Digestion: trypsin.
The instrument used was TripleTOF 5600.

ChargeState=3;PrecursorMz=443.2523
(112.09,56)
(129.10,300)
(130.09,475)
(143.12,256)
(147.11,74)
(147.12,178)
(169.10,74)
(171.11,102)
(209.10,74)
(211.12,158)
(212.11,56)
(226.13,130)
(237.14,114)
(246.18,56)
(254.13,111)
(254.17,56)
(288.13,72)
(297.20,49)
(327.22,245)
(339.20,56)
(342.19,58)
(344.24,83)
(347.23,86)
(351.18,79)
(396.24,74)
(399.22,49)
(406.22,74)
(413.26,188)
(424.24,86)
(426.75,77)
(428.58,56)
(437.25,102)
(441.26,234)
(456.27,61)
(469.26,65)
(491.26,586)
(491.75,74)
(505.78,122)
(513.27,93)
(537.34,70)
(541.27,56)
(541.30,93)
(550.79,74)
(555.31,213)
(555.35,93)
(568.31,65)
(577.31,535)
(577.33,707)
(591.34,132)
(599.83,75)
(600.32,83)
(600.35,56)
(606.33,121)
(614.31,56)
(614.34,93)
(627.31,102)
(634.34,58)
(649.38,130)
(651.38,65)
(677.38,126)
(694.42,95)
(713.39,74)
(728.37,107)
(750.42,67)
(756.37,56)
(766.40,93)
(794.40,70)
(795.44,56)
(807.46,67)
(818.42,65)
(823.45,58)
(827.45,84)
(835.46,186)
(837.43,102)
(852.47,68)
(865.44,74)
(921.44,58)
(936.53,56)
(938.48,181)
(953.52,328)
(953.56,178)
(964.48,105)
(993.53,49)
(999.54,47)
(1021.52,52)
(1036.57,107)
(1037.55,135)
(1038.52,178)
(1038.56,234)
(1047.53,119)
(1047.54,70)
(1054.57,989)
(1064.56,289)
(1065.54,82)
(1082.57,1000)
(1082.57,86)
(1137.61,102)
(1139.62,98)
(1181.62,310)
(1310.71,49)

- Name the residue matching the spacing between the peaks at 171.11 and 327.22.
  The spacing comes out at 156.11. That corresponds to arginine (R), residue mass 156.10.

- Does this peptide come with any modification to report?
  No, there is none to report.

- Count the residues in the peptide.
  Peptide length = 12 residues.

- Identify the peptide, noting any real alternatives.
  1. VARNPRTGETVK: 99%

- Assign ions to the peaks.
  y1 = 147.12, y2 = 246.18, y3 = 347.23, y6 = 634.34, b2 = 171.11, b3 = 327.22, b4 = 441.26, b6 = 694.42, b8 = 852.47, b8^2 = 426.75, b9^2 = 491.26, b10 = 1082.57, b11 = 1181.62, y1-18 = 129.10, y1-17 = 130.09, y10-18 = 1139.62, y11-17^2 = 606.33, b4-17 = 424.24, b6-17 = 677.38, b6-17^2 = 339.20, b8-17 = 835.46, b9-17 = 964.48, b10-18 = 1064.56, b10-17 = 1065.54, a2 = 143.12, a4 = 413.26, a10 = 1054.57, prec-18^3 = 437.25, internal ARN = 342.19

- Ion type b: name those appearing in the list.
  b2, b3, b4, b6, b8, b9, b10 and b11.

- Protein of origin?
  DNA-binding protein HupB (hup, Q9ZHC5, Mycolicibacterium smegmatis), residues 59 to 70; number of other genes with the same peptide: 1.

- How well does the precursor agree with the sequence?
  With a calculated m/z of 443.2529, the error comes to -1.3 ppm.